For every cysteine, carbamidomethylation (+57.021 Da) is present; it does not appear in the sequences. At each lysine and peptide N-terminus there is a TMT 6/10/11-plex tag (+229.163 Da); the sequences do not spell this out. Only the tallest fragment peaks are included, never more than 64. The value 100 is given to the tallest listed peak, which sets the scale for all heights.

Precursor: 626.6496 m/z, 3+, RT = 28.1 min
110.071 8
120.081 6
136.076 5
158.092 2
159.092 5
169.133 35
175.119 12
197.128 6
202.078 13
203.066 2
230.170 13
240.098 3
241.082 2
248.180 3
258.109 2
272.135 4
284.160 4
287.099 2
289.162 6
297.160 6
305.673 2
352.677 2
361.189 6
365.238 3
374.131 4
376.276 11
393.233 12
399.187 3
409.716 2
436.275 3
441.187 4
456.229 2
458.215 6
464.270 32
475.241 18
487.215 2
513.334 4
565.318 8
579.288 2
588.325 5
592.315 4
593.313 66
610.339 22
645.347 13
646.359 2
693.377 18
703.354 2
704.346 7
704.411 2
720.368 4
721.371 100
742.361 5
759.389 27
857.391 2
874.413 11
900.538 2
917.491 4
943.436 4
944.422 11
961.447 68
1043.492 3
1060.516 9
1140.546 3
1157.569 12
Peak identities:
* 175.12 = y1 +R
* 289.16 = y2 +N
* 475.24 = y3 +W
* 588.33 = y4 +I
* 645.35 = y5 +G
* 759.39 = y6 +N
* 874.41 = y7 +D
* 961.45 = y8 +S
* 1060.52 = y9 +V
* 1157.57 = y10 +P
* 579.29 = y10++
* 393.23 = b1 +Y
* 464.27 = b2 +A
* 593.31 = b3 +E
* 721.37 = b4 +Q
* 917.49 = b6 +PV
* 158.09 = y1-NH3
* 272.14 = y2-NH3
* 458.22 = y3-NH3
* 742.36 = y6-NH3
* 857.39 = y7-NH3
* 943.44 = y8-H2O
* 944.42 = y8-NH3
* 1043.49 = y9-NH3
* 1140.55 = y10-NH3
* 703.35 = b4-H2O
* 704.35 = b4-NH3
* 365.24 = a1
* 436.28 = a2
* 565.32 = a3
* 693.38 = a4
* 169.13 = internal PV-CO
* 197.13 = internal PV
* 203.07 = internal SD
* 240.10 = internal EQ-H2O
* 258.11 = internal EQ
* 284.16 = internal PVS
* 287.10 = internal DNG
* 374.13 = internal SDNG
* 399.19 = internal PVSD
* 136.08 = imm(Y)
* 159.09 = imm(W)
* 230.17 = tag ion
Top hit: YAEQPVSDNGIWNR
ID confidence: secure, 99%
Alternatives: none found
Chemical formula: C80[13C]4H125N22[15N]O26
Measured neutral mass: 1876.927 Da
Cleavage: one end was not made by the enzyme

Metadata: The biological source of the sample is Chryseobacterium sp. P567. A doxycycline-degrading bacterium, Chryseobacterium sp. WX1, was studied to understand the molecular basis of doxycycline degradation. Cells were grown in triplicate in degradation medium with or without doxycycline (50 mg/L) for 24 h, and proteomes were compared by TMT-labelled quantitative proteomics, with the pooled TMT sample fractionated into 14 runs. Protein digestion was performed with trypsin. These are HCD spectra acquired on Orbitrap Exploris 480.